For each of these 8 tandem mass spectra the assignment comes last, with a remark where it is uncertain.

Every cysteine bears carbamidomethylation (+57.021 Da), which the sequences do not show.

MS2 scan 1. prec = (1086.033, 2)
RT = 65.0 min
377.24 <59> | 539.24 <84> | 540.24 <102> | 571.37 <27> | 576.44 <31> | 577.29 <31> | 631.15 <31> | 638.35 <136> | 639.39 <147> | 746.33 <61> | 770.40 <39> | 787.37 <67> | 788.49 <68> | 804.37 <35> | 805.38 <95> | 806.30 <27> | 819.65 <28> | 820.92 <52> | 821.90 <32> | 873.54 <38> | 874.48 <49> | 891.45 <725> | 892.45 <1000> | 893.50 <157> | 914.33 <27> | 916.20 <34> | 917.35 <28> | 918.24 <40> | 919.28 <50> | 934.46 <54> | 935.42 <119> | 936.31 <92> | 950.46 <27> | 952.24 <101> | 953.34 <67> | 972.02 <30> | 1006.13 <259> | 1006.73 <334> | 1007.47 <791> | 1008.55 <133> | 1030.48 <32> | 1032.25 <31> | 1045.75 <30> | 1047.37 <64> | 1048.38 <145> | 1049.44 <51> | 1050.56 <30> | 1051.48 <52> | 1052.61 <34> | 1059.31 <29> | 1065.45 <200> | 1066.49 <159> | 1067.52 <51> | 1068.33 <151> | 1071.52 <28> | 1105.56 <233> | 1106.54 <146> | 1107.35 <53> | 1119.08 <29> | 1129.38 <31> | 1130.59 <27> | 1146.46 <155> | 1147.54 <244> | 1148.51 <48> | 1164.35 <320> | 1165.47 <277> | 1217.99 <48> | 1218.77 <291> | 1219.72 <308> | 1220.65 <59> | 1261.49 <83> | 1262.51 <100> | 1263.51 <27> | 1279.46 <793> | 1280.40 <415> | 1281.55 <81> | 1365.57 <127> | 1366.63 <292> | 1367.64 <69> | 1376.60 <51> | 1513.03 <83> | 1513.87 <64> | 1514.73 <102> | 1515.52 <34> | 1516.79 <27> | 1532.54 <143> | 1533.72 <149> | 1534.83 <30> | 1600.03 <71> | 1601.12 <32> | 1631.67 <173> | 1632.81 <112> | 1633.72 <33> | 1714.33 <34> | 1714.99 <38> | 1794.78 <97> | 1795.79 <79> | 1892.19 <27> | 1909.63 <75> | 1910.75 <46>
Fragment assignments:
- y3, 377.24
- y4, 540.24
- b5, 571.37
- y5, 639.39
- b7-H2O, 787.37
- b7-NH3, 788.49
- b7, 805.38
- b7 iso1, 806.30
- y8-H2O, 874.48
- y8, 892.45
- y8 iso1, 893.50
- b8-H2O, 934.46
- b8-NH3, 935.42
- b8-NH3 iso1, 936.31
- b8, 952.24
- b8 iso1, 953.34
- y17^2, 972.02
- y9, 1007.47
- y9 iso1, 1008.55
- b9-H2O, 1047.37
- b9-NH3, 1048.38
- b9-NH3 iso1, 1049.44
- b9, 1065.45
- b9 iso1, 1066.49
- b10-H2O, 1146.46
- b10-NH3, 1147.54
- b10-NH3 iso1, 1148.51
- b10, 1164.35
- b10 iso1, 1165.47
- y11, 1219.72
- y11 iso1, 1220.65
- b11-H2O, 1261.49
- b11-NH3, 1262.51
- b11-NH3 iso1, 1263.51
- b11, 1279.46
- b11 iso1, 1280.40
- y12, 1366.63
- y12 iso1, 1367.64
- b12, 1376.60
- b14-H2O, 1514.73
- b14, 1532.54
- b14 iso1, 1533.72
- b15, 1631.67
- b15 iso1, 1632.81
- b16, 1794.78
- b16 iso1, 1795.79
Best hit: LDDLNSFFIVDPGVVYN[Deamidated]DK
Certainty: probable
Theoretical neutral mass: 2170.0470 Da | From protein: Crh-like protein (HYQ45_018000, A0A8I3AGQ5) | Neutral mass: 2170.051 Da

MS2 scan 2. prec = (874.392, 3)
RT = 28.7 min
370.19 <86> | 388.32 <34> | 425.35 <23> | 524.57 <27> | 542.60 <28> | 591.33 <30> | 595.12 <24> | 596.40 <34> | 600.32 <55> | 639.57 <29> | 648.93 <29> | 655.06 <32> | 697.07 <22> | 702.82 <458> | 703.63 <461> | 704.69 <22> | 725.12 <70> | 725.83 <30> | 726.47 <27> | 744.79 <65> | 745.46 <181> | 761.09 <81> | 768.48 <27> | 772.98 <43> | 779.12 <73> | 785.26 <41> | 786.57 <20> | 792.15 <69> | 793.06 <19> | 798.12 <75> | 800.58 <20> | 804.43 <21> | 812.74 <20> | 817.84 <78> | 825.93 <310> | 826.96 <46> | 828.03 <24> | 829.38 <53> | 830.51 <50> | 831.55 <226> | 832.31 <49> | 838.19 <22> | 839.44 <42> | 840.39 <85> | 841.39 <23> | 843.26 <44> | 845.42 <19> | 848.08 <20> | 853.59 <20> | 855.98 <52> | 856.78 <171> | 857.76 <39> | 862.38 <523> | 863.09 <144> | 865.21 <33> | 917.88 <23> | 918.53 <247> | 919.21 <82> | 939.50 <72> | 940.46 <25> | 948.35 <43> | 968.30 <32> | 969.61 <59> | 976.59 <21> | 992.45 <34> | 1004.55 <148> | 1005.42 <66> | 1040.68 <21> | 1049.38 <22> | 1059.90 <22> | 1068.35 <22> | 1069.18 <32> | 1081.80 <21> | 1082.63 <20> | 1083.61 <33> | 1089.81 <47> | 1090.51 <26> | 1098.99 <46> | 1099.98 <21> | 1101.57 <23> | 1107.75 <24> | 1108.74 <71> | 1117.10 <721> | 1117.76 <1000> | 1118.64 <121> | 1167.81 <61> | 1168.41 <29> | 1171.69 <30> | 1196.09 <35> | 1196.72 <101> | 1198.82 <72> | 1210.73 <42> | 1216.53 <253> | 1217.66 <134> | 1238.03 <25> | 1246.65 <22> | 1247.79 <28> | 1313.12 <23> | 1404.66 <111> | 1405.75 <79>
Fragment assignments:
- b5-H2O, 370.19
- b5, 388.32
- y3, 425.35
- y12^2, 702.82
- y19^3, 745.46
- b9, 785.26
- y22^3, 831.55
- y7, 840.39
- y7 iso1, 841.39
- y15^2, 918.53
- y17^2, 1004.55
- b11, 1101.57
- y19^2, 1117.10
- y21^2, 1196.09
- b12, 1216.53
- b12 iso1, 1217.66
- y22^2, 1246.65
- y12, 1404.66
- y12 iso1, 1405.75
Best hit: GATGTPQGDCRDPPQLEN[Deamidated]SNVYSR picked at isotope +1
Certainty: unlikely
Alternative assignments: GATGTPQ[Deamidated]GDCRDPPQLENSN[Deamidated]VYSR [unlikely]; GATGTPQGDCRDPPQ[Deamidated]LENSN[Deamidated]VYSR [unlikely]; GATGTPQ[Deamidated]GDCRDPPQLEN[Deamidated]SNVYSR [unlikely]
Neutral mass: 2620.154 Da (M+1 peak)

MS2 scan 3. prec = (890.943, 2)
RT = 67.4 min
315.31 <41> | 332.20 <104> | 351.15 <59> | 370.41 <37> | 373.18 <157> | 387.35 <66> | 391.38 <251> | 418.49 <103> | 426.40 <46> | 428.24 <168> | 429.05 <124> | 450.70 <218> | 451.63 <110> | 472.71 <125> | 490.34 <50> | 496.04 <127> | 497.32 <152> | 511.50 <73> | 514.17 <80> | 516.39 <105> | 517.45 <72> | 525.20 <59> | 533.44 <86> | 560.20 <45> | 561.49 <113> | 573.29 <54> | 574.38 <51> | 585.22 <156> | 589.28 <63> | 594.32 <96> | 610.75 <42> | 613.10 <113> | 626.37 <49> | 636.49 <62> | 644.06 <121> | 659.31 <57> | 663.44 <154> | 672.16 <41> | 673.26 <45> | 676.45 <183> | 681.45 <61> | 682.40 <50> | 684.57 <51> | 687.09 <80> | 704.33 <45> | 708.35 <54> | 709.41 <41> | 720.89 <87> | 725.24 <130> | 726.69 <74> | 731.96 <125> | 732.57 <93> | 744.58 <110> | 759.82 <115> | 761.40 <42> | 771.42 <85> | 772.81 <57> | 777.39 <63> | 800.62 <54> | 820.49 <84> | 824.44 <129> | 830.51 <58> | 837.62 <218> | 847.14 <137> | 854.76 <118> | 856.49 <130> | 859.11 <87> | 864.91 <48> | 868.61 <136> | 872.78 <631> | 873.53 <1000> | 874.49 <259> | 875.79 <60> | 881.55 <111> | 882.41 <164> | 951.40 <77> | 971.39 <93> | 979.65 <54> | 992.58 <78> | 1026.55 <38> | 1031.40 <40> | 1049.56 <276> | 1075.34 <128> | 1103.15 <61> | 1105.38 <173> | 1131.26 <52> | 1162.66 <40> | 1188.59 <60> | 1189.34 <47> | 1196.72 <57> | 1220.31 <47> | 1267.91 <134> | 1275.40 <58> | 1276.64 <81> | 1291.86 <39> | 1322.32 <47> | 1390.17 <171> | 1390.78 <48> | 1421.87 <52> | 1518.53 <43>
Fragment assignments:
- y3-H2O, 373.18
- y3, 391.38
- y4, 490.34
- b5, 514.17
- y5, 561.49
- b6, 585.22
- y6-NH3, 659.31
- y6, 676.45
- a7, 704.33
- b7, 732.57
- y7-H2O, 771.42
- b9, 992.58
- y9, 1049.56
- y10, 1196.72
- y11, 1267.91
- b13, 1390.78
- y13-H2O, 1421.87
Best hit: [Formyl]-VVDTAAFM[Oxidation]LIDAVESR
Certainty: probable
Theoretical neutral mass: 1779.8713 Da | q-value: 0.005 | Neutral mass: 1779.871 Da

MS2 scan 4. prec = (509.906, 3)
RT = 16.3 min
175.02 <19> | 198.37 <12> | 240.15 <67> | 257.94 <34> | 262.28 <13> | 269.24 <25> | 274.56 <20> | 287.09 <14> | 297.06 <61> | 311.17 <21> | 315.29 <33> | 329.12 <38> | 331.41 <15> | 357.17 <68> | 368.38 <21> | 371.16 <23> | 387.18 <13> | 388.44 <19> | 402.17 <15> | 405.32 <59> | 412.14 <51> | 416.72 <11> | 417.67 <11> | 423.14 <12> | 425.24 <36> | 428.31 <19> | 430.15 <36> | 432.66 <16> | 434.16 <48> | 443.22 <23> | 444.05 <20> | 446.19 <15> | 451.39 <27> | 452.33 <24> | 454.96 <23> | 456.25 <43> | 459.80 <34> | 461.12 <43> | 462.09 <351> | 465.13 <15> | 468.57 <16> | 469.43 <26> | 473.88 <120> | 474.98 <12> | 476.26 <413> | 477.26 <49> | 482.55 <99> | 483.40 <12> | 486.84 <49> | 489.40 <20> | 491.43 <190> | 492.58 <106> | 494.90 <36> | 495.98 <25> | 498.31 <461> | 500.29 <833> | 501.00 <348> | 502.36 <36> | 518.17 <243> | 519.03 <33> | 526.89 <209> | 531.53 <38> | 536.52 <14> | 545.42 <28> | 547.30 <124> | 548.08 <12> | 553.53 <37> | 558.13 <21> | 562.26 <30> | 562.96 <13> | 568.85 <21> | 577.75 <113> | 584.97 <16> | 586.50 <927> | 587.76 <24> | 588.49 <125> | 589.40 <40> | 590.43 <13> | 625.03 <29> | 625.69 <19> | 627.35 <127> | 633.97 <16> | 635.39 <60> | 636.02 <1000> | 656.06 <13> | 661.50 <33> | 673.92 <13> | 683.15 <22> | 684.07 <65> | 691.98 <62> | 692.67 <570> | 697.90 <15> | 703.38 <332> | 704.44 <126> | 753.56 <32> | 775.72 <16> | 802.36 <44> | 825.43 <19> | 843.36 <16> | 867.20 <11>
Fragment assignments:
- b3-H2O, 240.15
- b4, 357.17
- y3, 405.32
- y13^3, 462.09
- y4, 476.26
- y4 iso1, 477.26
- y9^2, 489.40
- b10^2, 491.43
- b11-H2O^2 or b11-NH3^2, 518.17
- b11^2, 526.89
- y5, 547.30
- y11^2, 586.50
- y12^2, 636.02
- y13^2, 692.67
Best hit: GSLVGHSDNNAAE[Methyl]DK
Certainty: probable
Theoretical neutral mass: 1526.6961 Da | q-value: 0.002 | Neutral mass: 1526.696 Da

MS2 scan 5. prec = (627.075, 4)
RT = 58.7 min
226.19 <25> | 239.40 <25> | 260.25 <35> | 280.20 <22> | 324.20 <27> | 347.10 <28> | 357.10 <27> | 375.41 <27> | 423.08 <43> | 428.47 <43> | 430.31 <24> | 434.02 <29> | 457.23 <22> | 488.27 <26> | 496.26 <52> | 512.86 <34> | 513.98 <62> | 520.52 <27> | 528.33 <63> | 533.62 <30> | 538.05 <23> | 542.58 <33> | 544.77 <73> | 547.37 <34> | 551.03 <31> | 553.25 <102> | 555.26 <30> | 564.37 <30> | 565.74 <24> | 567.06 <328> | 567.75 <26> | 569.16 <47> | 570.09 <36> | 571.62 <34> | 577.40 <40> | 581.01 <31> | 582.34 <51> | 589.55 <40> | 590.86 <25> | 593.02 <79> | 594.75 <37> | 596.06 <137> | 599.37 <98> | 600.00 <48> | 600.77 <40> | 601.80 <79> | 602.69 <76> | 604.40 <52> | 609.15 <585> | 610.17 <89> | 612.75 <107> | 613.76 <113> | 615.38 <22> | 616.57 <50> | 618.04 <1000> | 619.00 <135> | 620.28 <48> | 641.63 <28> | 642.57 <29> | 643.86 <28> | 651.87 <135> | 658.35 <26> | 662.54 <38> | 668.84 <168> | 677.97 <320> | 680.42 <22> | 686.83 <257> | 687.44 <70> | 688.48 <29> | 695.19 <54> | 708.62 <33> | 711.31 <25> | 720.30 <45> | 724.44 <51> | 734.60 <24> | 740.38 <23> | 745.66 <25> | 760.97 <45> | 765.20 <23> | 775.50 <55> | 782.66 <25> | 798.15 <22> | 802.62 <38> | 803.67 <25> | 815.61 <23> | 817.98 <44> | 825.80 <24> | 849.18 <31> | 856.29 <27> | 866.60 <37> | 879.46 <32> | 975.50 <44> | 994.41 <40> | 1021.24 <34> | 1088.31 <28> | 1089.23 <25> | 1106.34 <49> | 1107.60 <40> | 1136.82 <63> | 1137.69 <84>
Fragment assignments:
- y2, 260.25
- y5, 547.37
- y11^2, 553.25
- y13^2, 651.87
- y14-H2O^2 or b6, 677.97
- y14^2, 686.83
- y7, 775.50
Best hit: TCDSITLN[Deamidated]NIAVPAGTTLDLSSLK
Certainty: possible
Alternative assignments: TCDSITLNN[Deamidated]IAVPAGTTLDLSSLK [possible]
Neutral mass: 2504.271 Da

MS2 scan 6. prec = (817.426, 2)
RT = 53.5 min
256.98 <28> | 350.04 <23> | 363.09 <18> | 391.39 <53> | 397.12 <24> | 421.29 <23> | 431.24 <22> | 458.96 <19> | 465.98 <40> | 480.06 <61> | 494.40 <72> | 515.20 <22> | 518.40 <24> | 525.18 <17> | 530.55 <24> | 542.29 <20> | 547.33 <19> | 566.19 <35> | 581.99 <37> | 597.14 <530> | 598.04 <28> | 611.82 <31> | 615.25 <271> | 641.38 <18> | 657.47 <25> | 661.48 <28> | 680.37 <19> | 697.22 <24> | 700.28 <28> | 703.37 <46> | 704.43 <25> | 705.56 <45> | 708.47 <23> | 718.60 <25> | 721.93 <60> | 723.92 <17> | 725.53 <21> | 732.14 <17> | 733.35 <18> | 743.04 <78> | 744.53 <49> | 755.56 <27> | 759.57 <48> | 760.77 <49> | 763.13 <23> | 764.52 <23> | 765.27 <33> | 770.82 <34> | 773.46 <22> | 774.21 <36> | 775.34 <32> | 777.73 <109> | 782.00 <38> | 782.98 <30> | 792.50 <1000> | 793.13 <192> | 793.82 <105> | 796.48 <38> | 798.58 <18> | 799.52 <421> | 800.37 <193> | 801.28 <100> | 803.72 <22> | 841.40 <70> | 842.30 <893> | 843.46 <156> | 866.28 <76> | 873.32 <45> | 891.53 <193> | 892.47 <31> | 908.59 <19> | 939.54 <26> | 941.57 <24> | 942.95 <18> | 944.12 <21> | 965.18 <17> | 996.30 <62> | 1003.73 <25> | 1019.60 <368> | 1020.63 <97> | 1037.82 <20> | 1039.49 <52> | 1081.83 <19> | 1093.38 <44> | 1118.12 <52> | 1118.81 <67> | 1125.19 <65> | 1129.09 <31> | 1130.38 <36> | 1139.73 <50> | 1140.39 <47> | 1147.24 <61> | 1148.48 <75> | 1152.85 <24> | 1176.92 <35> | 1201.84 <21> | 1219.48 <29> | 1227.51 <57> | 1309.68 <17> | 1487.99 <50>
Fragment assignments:
- y4, 494.40
- b6-H2O, 597.14
- b6-H2O iso1, 598.04
- b6, 615.25
- b7-H2O, 725.53
- y7, 792.50
- b8, 842.30
- b8 iso1, 843.46
- y8, 891.53
- y8 iso1, 892.47
- b9, 939.54
- y9, 1019.60
- y9 iso1, 1020.63
- b12, 1227.51
Best hit: [Formyl]-DIASTVQVPSNSLFK
Certainty: probable
Theoretical neutral mass: 1632.8359 Da | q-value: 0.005 | Neutral mass: 1632.837 Da

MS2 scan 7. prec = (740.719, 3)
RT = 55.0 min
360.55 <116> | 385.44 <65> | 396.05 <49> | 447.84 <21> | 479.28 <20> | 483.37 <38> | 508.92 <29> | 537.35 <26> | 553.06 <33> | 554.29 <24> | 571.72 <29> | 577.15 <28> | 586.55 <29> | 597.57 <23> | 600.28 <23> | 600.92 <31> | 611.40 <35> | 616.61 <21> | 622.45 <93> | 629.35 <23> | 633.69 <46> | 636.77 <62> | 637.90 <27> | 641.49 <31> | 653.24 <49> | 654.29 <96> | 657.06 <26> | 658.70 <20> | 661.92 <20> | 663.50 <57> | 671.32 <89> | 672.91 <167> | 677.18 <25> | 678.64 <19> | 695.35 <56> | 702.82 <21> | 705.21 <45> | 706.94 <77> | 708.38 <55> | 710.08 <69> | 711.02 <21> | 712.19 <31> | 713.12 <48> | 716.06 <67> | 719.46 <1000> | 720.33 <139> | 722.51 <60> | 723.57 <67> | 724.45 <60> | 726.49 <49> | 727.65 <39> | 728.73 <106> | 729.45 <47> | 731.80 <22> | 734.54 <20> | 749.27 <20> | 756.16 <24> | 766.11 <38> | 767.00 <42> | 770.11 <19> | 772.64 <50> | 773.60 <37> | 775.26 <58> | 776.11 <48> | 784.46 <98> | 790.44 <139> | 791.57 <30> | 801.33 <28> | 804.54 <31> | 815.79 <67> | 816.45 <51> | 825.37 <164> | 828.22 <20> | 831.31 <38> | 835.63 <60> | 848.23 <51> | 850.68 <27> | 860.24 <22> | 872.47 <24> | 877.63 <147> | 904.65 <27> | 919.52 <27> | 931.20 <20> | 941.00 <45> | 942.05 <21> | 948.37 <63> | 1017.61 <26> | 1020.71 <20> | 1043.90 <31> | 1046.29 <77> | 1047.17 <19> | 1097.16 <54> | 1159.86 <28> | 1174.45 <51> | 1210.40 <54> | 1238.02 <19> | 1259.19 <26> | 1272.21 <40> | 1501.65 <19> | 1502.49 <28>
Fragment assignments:
- y7^2, 360.55
- y6, 622.45
- b7-NH3, 654.29
- b7, 671.32
- y7, 719.46
- y7 iso1, 720.33
- b8, 784.46
- y8, 790.44
- y8 iso1, 791.57
- y16^2, 825.37
- y9, 877.63
Best hit: SVNN[Deamidated]GVVINFNLASAPGAATFR
Certainty: likely
Alternative assignments: SVN[Deamidated]NGVVINFNLASAPGAATFR [unlikely]
Neutral mass: 2219.135 Da

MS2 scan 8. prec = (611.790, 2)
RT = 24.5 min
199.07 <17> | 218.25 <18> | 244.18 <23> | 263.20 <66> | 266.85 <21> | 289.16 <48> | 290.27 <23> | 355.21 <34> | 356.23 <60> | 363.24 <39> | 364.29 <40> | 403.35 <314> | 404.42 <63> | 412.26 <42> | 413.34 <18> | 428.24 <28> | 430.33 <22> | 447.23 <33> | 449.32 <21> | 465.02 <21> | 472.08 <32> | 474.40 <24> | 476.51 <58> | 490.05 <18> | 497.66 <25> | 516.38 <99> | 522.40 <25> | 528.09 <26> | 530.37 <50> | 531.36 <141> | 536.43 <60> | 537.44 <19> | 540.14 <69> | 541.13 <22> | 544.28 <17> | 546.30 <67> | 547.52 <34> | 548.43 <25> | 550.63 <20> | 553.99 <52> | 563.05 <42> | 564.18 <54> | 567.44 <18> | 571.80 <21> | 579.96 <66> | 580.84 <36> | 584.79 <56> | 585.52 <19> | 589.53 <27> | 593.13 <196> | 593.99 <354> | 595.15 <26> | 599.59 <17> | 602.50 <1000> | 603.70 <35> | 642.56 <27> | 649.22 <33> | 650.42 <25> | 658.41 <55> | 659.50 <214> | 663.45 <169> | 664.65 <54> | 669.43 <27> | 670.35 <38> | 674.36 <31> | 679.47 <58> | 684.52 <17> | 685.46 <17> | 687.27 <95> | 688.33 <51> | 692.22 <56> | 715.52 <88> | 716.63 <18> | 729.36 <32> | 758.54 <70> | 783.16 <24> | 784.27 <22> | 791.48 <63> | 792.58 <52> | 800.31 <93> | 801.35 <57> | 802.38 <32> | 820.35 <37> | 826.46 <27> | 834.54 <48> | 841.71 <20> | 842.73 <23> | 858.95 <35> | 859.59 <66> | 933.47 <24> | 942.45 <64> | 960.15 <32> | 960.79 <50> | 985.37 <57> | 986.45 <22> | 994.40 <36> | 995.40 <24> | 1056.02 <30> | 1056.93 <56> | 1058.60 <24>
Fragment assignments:
- b2, 263.20
- y2, 290.27
- b3, 364.29
- y3, 403.35
- y3 iso1, 404.42
- b4-H2O, 447.23
- y4, 474.40
- y5, 531.36
- b5-H2O, 546.30
- parent-H2O^2, 602.50
- y6, 659.50
- b6-H2O, 674.36
- y7, 758.54
- y8, 859.59
- b9, 933.47
- y10-NH3, 1058.60
Best hit: M[Oxidation]DTTVQGALN[Deamidated]R
Certainty: confident
Theoretical neutral mass: 1221.5660 Da | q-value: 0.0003 | Neutral mass: 1221.565 Da

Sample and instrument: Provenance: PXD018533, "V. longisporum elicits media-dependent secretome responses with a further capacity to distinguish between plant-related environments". The sample is from Verticillium longisporum. The sample: strain: Vl43; material: culture supernatant (exoproteome); medium: simulated xylem medium; time: 4 days in test medium after 4 days pre-culture. Enzymatic digestion was performed using trypsin. Instrument: LTQ Orbitrap Velos, CID. Fragments were measured at unit resolution, so match them within 0.5 m/z.